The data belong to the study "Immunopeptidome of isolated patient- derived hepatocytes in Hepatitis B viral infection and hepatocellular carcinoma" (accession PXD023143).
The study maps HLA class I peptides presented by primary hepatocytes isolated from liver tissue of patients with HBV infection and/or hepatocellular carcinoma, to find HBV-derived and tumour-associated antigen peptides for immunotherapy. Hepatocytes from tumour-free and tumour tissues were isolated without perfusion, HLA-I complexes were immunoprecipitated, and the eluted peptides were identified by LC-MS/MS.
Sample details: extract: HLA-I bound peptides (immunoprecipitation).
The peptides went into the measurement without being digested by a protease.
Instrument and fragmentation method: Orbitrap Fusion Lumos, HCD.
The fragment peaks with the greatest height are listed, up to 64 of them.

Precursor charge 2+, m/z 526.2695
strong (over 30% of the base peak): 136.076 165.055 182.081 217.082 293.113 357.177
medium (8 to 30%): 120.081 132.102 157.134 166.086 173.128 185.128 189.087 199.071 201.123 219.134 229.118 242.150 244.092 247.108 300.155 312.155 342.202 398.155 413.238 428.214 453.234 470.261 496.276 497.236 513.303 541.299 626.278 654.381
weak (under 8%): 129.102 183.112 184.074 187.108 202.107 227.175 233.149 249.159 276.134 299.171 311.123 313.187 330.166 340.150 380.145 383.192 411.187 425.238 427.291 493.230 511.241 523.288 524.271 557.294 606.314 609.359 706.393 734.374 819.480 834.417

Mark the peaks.
y1 +Y = 182.081; y2 +E = 311.123; y3 +S = 398.155; y4 +L = 511.241; b2 +AL = 185.128; b3 +Q = 313.187; b4 +D = 428.214; b5 +L = 541.299; b6 +L = 654.381; y2-H2O = 293.113; y3-H2O = 380.145; y4-H2O = 493.230; y5-H2O = 606.314; b4-NH3 = 411.187; b5-H2O = 523.288; b5-NH3 = 524.271; a2 = 157.134; a5 = 513.303; internal LS-CO = 173.128; internal LS-H2O = 183.112; internal SE-CO = 189.087; internal SE-H2O = 199.071; internal LS = 201.123; internal SE = 217.082; internal LL = 227.175; internal DL = 229.118; internal LQ = 242.150; internal QD = 244.092; internal LSE-H2O = 312.155; internal LSE = 330.166; internal DLL = 342.202; internal LQD = 357.177; internal LQDL = 470.261; imm. Y = 136.076

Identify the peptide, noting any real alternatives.
ALQDLLSEY
Confidence: 0.99
Competing matches: -